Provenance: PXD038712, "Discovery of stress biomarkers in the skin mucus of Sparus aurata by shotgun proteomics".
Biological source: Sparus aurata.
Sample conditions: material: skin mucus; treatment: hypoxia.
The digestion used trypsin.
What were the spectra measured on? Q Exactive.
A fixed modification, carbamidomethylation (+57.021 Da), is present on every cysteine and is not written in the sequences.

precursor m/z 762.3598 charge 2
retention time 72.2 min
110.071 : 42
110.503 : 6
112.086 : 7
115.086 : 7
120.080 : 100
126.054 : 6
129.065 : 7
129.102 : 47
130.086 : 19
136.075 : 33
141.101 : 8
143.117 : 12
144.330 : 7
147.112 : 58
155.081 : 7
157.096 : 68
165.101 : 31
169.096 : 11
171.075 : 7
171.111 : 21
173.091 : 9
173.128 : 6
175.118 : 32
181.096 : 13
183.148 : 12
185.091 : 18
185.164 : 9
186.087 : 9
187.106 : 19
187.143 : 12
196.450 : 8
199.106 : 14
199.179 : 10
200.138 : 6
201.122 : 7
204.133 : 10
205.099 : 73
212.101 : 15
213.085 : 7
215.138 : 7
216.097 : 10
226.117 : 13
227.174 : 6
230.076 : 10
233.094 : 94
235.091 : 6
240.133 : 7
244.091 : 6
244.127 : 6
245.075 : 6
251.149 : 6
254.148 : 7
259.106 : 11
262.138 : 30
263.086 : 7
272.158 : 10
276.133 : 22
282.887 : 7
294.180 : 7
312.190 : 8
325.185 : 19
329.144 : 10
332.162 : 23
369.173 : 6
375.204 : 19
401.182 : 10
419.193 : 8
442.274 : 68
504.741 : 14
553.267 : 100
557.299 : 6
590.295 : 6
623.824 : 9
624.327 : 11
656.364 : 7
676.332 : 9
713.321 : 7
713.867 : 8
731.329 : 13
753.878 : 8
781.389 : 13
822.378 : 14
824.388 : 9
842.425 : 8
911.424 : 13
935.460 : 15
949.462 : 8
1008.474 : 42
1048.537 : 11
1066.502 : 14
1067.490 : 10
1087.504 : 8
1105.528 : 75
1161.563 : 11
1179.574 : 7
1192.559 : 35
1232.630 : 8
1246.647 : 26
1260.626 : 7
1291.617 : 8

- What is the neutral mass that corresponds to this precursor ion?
  Using (m/z − 1.00728) × 2, the mass is 1522.705 Da.

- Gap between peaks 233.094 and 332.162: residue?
  With a residue mass of 99.068, valine (V) matches the gap of 99.068.

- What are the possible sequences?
  TMVSPPSSFSQPMK (good, 90%)

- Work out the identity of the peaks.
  {"y1": 147.11, "y3": 375.20, "y5": 590.30, "y7": 824.39, "y8": 911.42, "y9": 1008.47, "y9++": 504.74, "y10": 1105.53, "y10++": 553.27, "y11": 1192.56, "y12": 1291.62, "b2": 233.09, "b3": 332.16, "b4": 419.19, "y1-H2O": 129.10, "y1-NH3": 130.09, "b4-H2O": 401.18, "a2": 205.10, "internal SPPS": 369.17, "immonium F": 120.08}

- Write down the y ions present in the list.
  y1, y3, y5, y7, y8, y9, y10, y11 and y12.

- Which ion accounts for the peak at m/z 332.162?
  m/z 332.162: b3, the first 3 residues (TMV), charge 1+.